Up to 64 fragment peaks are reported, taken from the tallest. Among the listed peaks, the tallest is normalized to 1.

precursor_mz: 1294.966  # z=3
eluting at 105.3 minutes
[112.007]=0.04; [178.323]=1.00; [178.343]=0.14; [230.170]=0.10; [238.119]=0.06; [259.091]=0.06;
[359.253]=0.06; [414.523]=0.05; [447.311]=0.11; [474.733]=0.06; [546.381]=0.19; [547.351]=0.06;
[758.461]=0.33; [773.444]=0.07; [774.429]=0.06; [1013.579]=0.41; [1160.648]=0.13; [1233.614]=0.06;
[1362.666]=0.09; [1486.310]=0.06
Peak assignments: 230.170 (intact tag); 259.091 (internal EE); 447.311 (y2); 546.381 (y3); 547.351 (b3); 758.461 (y5); 773.444 (b5); 1013.579 (y8); 1160.648 (y9); 1233.614 (b9); 1362.666 (b10)
Putative IDs:
1) (tmt)-IGFPETTEEELEEIASENSDC(cam)IFPSAPDVK(tmt)A (fairly high)
Formula: C164[13C]8H266N36[15N]2O61S
Explained intensity: 51%
Cleavages seen: 9 of 30
Taxon: Homo sapiens
Observed mass: 3881.876 Da
Order not fixed by the main ion series: I1-F3, P4-E5, T6-E9, L11-I22, P24-A26, P27-D28, K30-A31

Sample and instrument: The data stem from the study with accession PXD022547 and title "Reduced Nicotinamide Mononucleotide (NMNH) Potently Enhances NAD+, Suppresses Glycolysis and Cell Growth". The biological material was derived from Homo sapiens. Recorded for this sample: material: cultured cells. The protein sample was treated with trypsin for digestion. Precursors were fragmented using HCD; instrument: Orbitrap Fusion Lumos.